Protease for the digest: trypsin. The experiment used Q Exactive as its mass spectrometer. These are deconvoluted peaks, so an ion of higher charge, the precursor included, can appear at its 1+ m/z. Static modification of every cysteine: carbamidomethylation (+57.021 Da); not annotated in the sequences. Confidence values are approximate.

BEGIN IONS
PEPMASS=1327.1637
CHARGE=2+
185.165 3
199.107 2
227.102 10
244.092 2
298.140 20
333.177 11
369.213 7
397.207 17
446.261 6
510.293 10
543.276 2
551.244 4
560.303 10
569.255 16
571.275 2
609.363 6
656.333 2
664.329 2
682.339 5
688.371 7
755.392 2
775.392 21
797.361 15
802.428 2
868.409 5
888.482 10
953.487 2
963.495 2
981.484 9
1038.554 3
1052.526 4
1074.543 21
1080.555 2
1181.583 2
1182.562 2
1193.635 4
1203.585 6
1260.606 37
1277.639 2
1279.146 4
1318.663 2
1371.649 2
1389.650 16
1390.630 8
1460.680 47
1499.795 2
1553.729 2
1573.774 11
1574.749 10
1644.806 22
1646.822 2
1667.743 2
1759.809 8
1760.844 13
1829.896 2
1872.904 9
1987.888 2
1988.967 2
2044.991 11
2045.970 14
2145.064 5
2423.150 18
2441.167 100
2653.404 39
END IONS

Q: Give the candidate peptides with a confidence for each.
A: LVPEAVGDLDALAEGEGELSQNLGEK
Certainty: 99%
Alternatives: none

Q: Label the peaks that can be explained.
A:
  185.165 a2
  199.107 int. PE-CO
  227.102 int. PE
  244.092 int. GEG
  298.140 int. PEA
  333.177 y3
  397.207 int. VPEA
  446.261 y4
  510.293 b5
  543.276 y5-NH3
  560.303 y5
  569.255 int. PEAVGD
  609.363 b6
  688.371 y6
  775.392 y7
  888.482 y8
  1074.543 y10
  1080.555 b11
  1193.635 b12
  1203.585 y11
  1260.606 y12
  1318.663 p-NH3 2+
  1371.649 y13-H2O
  1389.650 y13
  1460.680 y14
  1573.774 y15
  1644.806 y16
  1872.904 y18
  2044.991 y20
  2423.150 y24-H2O
  2441.167 y24

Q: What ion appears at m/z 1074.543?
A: m/z 1074.543 is assigned as y10, that is, the last 10 residues (GELSQNLGEK), charge 1+.

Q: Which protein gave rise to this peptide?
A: Cysteine--tRNA ligase, cytoplasmic (NEMVEDRAFT_v1g159064, A7RID2), residues 274 to 299.

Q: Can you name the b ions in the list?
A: b5, b6, b11 and b12.